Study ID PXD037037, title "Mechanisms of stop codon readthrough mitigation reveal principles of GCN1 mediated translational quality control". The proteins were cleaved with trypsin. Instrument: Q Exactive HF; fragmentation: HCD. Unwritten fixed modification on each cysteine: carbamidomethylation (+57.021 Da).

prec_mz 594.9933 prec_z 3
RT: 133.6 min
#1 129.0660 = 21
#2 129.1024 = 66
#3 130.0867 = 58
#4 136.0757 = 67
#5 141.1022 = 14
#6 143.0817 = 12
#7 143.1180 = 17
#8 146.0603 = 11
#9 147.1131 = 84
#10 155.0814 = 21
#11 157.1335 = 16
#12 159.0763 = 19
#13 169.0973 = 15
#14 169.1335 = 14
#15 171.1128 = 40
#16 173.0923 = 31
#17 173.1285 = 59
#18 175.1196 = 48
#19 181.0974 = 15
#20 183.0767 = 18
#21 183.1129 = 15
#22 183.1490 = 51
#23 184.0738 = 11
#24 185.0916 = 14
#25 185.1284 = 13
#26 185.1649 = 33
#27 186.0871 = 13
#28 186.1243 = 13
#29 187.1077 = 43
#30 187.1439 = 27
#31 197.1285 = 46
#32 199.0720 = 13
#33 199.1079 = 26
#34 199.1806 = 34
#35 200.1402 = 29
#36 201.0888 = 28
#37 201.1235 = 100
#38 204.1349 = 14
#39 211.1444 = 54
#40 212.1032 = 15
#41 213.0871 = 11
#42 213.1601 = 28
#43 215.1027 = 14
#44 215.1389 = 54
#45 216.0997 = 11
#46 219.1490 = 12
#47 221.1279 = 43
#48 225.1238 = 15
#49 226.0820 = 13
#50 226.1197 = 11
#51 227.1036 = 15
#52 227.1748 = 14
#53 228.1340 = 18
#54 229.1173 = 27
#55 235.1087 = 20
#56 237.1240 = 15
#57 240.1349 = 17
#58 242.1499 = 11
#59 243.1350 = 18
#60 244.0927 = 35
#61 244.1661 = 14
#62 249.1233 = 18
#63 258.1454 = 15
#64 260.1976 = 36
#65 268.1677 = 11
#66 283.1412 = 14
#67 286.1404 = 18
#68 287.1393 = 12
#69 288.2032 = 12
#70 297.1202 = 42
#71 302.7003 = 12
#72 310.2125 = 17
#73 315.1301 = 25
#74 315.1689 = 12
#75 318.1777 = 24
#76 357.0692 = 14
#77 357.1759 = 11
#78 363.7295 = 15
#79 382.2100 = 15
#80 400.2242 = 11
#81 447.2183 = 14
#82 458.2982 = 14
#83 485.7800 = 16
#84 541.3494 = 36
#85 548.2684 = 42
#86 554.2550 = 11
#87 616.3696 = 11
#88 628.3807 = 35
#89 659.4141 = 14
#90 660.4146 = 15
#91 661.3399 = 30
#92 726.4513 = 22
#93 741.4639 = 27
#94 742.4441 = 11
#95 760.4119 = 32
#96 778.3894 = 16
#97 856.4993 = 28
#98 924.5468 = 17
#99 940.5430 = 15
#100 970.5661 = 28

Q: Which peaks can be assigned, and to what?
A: [(147.1131, "y1 +K"), (204.1349, "y2 +G"), (318.1777, "y3 +N"), (447.2183, "y4 +E"), (548.2684, "y5 +T"), (760.4119, "y7 +VL"), (970.5661, "y9 +PL"), (485.7800, "y9 2+"), (159.0763, "b2 +GT"), (258.1454, "b3 +V"), (129.1024, "y1-H2O"), (130.0867, "y1-NH3"), (186.1243, "y2-H2O"), (187.1077, "y2-NH3"), (240.1349, "b3-H2O"), (554.2550, "b7-H2O")]

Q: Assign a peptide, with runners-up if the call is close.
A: GTVDGAAAGLPLVLTENGK 99%